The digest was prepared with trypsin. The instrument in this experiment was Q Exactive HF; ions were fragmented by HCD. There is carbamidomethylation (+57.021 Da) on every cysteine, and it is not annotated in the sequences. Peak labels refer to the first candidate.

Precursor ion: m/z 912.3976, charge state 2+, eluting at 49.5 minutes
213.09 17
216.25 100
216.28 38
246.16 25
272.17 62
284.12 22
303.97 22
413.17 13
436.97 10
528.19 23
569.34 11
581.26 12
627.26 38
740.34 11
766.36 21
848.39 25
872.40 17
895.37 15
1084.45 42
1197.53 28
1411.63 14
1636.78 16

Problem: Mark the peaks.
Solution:
  246.16 y2
  581.26 y5
  1084.45 y9
  1197.53 y10
  1411.63 y12
  213.09 b2
  284.12 b3
  413.17 b4
  528.19 b5
  627.26 b6
  740.34 b7

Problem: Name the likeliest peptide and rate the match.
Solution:
#1 DPAEDVINTQCGYDAR, probability 0.99

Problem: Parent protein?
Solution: Tetraspanin-5 (TSPAN5, Q17QJ5), residues 190 to 205.

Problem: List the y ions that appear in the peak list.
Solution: y2, y5, y9, y10 and y12.

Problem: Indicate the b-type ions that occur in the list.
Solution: b2, b3, b4, b5, b6 and b7.